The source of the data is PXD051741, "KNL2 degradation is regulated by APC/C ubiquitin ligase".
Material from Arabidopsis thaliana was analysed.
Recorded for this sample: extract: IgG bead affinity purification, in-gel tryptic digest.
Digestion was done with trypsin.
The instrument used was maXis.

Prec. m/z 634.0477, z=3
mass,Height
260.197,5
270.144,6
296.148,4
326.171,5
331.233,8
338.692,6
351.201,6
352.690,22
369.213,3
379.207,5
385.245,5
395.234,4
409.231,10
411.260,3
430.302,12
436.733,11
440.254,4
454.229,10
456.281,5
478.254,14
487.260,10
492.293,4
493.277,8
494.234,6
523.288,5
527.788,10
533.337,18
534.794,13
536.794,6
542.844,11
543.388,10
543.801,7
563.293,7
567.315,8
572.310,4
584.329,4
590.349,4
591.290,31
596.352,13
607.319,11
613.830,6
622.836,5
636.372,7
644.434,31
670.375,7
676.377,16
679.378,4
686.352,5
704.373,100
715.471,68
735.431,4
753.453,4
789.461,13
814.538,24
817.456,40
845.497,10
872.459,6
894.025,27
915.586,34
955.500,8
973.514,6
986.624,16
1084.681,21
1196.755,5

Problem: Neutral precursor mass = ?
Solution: Take the m/z, subtract 1.00728, multiply what remains by 3, and you get 1899.121 Da.

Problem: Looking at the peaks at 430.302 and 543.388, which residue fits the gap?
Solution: With a residue mass of 113.084, leucine or isoleucine (L/I) matches the gap of 113.086.

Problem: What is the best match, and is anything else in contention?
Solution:
1. IPDIQHLPATVATIVALK (confidence 0.99)

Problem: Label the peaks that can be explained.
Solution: {"y2": 260.197, "int(PAT)": 270.144, "b3": 326.171, "y3": 331.233, "b6 2+": 352.690, "int(PATV)": 369.213, "int(IQH)": 379.207, "int(VATI)": 385.245, "b7 2+": 409.231, "y4": 430.302, "int(PATVA)": 440.254, "int(PDIQ)": 454.229, "int(IQHL)": 492.293, "b9 2+": 493.277, "int(DIQH)": 494.234, "y11-H2O 2+": 533.337, "b10-H2O 2+": 534.794, "y5": 543.388, "b10 2+": 543.801, "b5": 567.315, "b11-H2O 2+": 584.329, "int(PDIQH)": 591.290, "y17 3+": 596.352, "y6": 644.434, "b13-H2O 2+": 670.375, "a6": 676.377, "b13 2+": 679.378, "b6": 704.373, "y7": 715.471, "a7": 789.461, "y8": 814.538, "b7": 817.456, "y16 2+": 845.497, "y17 2+": 894.025, "y9": 915.586, "y10": 986.624, "y12": 1196.755}